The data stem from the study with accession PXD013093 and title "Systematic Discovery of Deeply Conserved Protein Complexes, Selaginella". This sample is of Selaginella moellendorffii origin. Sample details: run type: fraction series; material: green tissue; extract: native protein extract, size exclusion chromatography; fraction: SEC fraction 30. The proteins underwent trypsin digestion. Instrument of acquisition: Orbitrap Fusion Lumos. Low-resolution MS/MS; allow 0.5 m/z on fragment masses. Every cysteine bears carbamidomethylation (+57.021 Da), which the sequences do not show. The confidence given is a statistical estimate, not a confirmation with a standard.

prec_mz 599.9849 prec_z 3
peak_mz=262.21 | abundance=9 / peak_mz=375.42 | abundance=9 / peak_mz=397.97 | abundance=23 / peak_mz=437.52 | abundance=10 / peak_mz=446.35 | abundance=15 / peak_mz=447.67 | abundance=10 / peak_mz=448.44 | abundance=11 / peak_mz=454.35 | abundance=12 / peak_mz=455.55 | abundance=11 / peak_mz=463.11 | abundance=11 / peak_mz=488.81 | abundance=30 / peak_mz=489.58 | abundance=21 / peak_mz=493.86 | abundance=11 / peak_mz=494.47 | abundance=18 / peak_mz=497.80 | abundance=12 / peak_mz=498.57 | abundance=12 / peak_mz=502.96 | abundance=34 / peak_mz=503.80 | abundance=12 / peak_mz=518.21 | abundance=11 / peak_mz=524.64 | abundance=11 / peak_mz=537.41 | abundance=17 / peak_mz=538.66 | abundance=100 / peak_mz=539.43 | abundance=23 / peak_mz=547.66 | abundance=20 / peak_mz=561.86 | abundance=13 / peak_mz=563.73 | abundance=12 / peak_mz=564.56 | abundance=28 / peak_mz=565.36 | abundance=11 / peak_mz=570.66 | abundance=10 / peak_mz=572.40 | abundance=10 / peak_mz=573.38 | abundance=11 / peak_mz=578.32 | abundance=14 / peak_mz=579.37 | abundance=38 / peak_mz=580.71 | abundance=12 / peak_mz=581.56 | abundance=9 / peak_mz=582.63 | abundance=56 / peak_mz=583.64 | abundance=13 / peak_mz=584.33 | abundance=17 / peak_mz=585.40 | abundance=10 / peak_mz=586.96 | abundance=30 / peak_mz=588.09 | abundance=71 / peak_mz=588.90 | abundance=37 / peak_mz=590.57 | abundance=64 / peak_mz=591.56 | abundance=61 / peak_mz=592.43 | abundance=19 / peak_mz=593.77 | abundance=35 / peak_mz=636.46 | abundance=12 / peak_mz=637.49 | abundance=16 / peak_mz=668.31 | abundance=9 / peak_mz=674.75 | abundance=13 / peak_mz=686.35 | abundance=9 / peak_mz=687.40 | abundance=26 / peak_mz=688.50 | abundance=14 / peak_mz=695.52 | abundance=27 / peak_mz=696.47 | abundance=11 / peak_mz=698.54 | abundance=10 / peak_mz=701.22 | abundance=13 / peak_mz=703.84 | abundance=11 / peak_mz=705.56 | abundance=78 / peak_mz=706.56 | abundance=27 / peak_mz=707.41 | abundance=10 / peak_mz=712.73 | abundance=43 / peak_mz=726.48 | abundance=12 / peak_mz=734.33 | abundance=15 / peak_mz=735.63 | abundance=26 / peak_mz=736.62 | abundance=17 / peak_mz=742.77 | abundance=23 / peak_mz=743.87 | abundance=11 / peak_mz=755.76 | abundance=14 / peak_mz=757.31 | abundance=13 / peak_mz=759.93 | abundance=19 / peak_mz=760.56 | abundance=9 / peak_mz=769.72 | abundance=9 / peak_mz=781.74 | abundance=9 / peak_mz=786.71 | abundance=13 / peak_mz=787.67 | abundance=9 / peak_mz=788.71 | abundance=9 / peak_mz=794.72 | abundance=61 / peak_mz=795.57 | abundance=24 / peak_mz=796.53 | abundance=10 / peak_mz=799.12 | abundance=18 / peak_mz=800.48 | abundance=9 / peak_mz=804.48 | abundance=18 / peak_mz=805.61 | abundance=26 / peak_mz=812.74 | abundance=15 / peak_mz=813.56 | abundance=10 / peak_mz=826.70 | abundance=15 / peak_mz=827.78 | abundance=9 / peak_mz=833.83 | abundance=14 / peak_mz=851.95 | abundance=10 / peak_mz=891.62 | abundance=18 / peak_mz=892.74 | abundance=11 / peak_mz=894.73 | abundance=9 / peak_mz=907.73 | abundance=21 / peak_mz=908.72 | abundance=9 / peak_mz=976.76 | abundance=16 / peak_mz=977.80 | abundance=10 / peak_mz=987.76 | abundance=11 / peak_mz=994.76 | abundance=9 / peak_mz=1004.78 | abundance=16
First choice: SPEPGNLVLSVDNTLSR
Confidence: high, 99%
Chemical formula: C76H128N22O28 | Theoretical neutral mass: 1796.9268 Da | Measured neutral mass: 1796.933 Da | Order taken from the database: S1-L7, N13-T14, L15-S16
Ions assigned:
* 538.66 = b11-H2O++
* 705.56 = y6
* 590.57 = y5
* 794.72 = b8
* 712.73 = b14++
* 502.96 = y9++
* 695.52 = b7
* 706.56 = y6 iso1
* 795.57 = b8 iso1
* 397.97 = b8++
* 907.73 = b9
* 547.66 = b11++
* 891.62 = y8
* 1004.78 = y9
* 812.74 = b16++
* 892.74 = y8 iso1
* 696.47 = b7 iso1
* 994.76 = b10
* 375.42 = y3
* 908.72 = b9 iso1